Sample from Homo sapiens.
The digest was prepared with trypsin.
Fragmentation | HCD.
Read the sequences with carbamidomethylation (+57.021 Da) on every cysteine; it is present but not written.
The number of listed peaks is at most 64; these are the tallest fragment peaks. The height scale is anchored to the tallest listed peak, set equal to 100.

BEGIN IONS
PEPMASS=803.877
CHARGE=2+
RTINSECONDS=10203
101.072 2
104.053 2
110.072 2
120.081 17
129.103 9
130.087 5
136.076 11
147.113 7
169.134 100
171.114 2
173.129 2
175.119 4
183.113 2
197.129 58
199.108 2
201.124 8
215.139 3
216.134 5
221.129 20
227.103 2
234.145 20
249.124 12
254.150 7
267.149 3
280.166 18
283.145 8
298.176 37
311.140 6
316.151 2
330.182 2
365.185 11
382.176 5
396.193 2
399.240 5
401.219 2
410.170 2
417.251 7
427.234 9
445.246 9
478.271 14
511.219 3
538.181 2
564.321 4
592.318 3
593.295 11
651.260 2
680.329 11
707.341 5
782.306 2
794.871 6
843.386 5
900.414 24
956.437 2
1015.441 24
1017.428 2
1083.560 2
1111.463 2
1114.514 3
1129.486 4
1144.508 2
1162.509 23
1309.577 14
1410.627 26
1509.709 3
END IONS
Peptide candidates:
1. PVTFFN[Deamidated]GYSDLMSK: 99%
PTMs: deamidation on N6
Monoisotopic mass: 1605.7385 Da
Explained intensity: 88%
Bonds covered: 12 of 13
Protein: Microsomal triglyceride transfer protein large subunit (MTTP, P55157)
Observed mass: 1605.739 Da
Residues whose order the peaks leave open: P1-V2
Fragment assignments:
immonium M 104.053
immonium F 120.081
y1-H2O 129.103
y1-NH3 130.087
immonium Y 136.076
y1 147.113
a2 169.134
internal VT-CO 173.129
internal VT-H2O 183.113
b2 197.129
internal VT 201.124
y2-H2O 216.134
internal TF-CO 221.129
y2 234.145
internal TF 249.124
b3-H2O 280.166
b3 298.176
internal SDL 316.151
y3 365.185
internal TFF 396.193
internal FFN[Deamidated] 410.170
a4 417.251
b4-H2O 427.234
b4 445.246
y4 478.271
internal TFFN[Deamidated] 511.219
a5 564.321
b5 592.318
y5 593.295
y6 680.329
b6 707.341
precursor-H2O++ 794.871
y7 843.386
y8 900.414
y9 1015.441
b10 1129.486
y10-H2O 1144.508
y10 1162.509
y11 1309.577
y12 1410.627